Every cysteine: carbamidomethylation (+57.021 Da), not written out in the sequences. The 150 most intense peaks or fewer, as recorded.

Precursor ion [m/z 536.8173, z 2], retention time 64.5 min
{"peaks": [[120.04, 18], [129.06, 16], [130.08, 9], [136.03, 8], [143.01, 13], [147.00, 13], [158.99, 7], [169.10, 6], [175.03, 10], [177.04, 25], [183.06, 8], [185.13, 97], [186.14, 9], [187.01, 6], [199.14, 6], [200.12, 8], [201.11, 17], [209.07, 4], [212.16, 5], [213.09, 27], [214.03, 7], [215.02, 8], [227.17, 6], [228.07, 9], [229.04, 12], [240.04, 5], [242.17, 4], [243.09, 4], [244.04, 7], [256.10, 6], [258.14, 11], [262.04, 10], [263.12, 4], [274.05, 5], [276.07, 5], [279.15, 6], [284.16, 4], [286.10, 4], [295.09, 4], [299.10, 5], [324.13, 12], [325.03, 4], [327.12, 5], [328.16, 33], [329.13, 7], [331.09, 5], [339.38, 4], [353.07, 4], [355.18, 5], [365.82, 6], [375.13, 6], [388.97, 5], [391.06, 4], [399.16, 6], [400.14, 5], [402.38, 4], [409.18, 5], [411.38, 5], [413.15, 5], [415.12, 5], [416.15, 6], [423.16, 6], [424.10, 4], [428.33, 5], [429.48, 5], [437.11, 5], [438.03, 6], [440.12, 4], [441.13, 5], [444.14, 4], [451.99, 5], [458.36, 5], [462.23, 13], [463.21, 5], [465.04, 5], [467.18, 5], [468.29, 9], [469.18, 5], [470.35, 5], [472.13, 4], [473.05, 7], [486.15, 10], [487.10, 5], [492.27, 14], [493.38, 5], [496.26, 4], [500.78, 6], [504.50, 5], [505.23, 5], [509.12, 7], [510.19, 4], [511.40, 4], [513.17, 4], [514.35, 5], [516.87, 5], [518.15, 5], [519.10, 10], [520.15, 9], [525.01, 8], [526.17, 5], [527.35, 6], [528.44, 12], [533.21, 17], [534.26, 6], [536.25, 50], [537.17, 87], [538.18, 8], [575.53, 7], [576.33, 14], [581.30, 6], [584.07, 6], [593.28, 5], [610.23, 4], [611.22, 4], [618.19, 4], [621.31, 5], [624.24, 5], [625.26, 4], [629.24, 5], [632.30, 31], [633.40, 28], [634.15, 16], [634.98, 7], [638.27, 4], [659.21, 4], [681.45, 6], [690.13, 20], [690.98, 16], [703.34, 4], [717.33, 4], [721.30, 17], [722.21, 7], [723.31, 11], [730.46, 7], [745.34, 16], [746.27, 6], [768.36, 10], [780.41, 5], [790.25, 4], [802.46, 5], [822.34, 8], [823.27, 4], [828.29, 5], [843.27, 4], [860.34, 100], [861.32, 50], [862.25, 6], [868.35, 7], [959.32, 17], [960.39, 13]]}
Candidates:
1) LVDIVASLDK (confidence 99%)
Mods: none
Chemical formula: C48H85N11O16
Calculated mass: 1071.6176 Da
Intensity explained: 34%
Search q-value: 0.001
Protein's organism: Exaiptasia diaphana
Order not shown by the fragments: none
Assigned peaks: [(129.06, "y1-H2O"), (147.00, "y1"), (185.13, "a2"), (213.09, "b2"), (244.04, "y2-H2O"), (262.04, "y2"), (328.16, "b3"), (375.13, "y3"), (413.15, "a4"), (423.16, "b4-H2O"), (441.13, "b4"), (444.14, "y4-H2O"), (462.23, "y4"), (463.21, "y4 13C"), (533.21, "y5"), (534.26, "y5 13C"), (593.28, "b6-H2O"), (632.30, "y6"), (745.34, "y7"), (746.27, "y7 13C"), (860.34, "y8"), (861.32, "y8 13C"), (959.32, "y9"), (960.39, "y9 13C")]

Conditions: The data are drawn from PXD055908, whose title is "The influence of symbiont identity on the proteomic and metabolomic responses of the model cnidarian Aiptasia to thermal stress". The sample analysed here came from Exaiptasia diaphana. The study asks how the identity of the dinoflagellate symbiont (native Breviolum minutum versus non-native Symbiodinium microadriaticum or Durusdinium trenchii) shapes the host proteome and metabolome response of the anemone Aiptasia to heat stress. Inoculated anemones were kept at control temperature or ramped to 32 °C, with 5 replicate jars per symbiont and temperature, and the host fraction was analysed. Sample conditions: material: host tissue fraction (symbionts removed). Proteins were cut into peptides with trypsin. The measurements used Orbitrap Fusion Lumos as the mass spectrometer and HCD for fragmentation. Fragment m/z values are accurate only to about 0.5.